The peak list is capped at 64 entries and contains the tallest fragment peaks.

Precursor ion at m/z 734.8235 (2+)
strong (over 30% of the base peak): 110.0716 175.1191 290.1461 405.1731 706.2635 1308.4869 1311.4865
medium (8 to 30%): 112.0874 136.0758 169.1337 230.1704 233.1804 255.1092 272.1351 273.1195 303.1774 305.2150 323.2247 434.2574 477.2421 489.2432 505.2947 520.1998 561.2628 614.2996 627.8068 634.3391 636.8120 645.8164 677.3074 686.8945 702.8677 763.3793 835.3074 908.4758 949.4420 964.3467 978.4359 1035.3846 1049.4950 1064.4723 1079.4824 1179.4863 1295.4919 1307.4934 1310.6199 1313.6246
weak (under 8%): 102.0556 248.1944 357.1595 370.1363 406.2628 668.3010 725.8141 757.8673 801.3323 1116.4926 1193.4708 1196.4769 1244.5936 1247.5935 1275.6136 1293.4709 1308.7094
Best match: [TMTpro]-EAEEGEDDRD (very strong)
Modifications: a TMTpro tag on the N-terminus
Molecular formula: C51[13C]7H90N14[15N]2O28
Theoretical neutral mass: 1467.6286 Da
Explained intensity: 43%
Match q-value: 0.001
Precursor neutral mass: 1467.632 Da
Peak identities: 290.1461 y2, 405.1731 y3, 520.1998 y4, 706.2635 y6, 835.3074 y7, 964.3467 y8, 1035.3846 y9, 434.2574 b1, 505.2947 b2, 634.3391 b3, 763.3793 b4, 949.4420 b6, 1064.4723 b7, 668.3010 b9^2+, 272.1351 y2-H2O, 273.1195 y2-NH3, 406.2628 a1, 725.8141 prec-H2O^2+, 102.0556 imm(E), 112.0874 imm(R-NH3), 305.2150 whole tag

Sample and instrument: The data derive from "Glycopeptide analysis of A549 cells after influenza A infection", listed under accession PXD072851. Host proteins cross-linked to influenza A haemagglutinin were knocked down by siRNA in A549 cells, and the effect on the host proteome and on haemagglutinin glycosylation after infection was measured. Full proteome and glycopeptide-enriched samples were TMT-labelled, pooled and pre-fractionated before LC-MS/MS; these runs are full-proteome fractions of one TMT set. The sample: organism: Homo sapiens; influenza A virus; strain: A549; material: cells; fraction: F14. Proteins were subjected to digestion with trypsin. Fragmentation method: HCD.